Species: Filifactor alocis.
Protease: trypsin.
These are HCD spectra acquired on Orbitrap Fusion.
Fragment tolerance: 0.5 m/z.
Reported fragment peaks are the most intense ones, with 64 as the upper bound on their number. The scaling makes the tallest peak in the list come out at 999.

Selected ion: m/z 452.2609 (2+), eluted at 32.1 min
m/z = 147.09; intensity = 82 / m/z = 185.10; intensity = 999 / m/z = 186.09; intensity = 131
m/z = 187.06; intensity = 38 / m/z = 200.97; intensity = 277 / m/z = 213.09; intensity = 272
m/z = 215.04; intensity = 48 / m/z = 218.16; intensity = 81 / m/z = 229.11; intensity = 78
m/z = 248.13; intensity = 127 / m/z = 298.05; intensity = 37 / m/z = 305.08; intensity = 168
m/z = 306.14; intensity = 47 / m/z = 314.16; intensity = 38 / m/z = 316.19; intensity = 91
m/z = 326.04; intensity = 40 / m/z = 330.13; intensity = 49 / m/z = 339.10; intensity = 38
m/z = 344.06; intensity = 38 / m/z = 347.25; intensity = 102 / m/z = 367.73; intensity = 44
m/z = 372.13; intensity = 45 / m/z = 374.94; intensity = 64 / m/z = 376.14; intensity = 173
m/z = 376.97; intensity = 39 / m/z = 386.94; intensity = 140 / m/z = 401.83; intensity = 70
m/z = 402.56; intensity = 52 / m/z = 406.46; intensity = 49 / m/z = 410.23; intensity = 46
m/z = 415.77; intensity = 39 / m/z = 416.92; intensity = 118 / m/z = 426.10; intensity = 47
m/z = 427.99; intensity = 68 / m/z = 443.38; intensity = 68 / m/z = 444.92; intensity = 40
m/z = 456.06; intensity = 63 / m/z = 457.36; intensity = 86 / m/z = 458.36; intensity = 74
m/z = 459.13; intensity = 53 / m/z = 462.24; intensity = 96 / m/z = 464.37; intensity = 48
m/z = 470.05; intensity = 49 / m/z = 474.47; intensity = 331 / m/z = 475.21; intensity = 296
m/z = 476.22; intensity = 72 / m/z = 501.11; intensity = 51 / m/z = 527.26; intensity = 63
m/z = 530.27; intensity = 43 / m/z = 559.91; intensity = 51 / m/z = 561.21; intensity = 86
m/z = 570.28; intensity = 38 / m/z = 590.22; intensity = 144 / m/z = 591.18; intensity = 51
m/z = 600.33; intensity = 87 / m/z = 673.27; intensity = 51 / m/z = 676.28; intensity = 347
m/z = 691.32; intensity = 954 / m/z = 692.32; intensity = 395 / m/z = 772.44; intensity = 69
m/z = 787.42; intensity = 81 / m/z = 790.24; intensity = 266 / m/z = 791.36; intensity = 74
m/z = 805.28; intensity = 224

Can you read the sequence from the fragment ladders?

The precursor m/z of 452.2609 at charge 2+ translates to a neutral mass of 902.507 Da.

y-ion series, C-terminus onward, starting at 19.018 (water plus a proton):
y1 147.09: +128.07 = K/Q
y2 218.16: +71.07 = A
y3 305.08: +86.92 = S
y4 376.14: +71.06 = A
y5 475.21: +99.07 = V
y6 590.22: +115.01 = D
y7 691.32: +101.10 = T
y8 790.24: +98.92 = V
Difference between MH+ and the last y ion: 113.27 = L/I

The b series is read from the N-terminus and starts from a proton (1.007):
b2 213.09: +212.08 = a gap that fits D + P, or L/I + V (order open)
b3 314.16: +101.07 = T

The peptide matched here is IVTDVASAK; its mass is calculated as 902.507 Da. These steps cannot tell L from I or K from Q.

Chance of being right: 0.99
Assigned peaks:
y1	147.09
a2	185.10
y2-17	200.97
b2	213.09
y2	218.16
y3	305.08
b3	314.16
y4	376.14
y4 M+1	376.97
y5	475.21
y5 M+1	476.22
y6	590.22
y6 M+1	591.18
y7-18	673.27
y7	691.32
y7 M+1	692.32
y8-18	772.44
y8	790.24
y8 M+1	791.36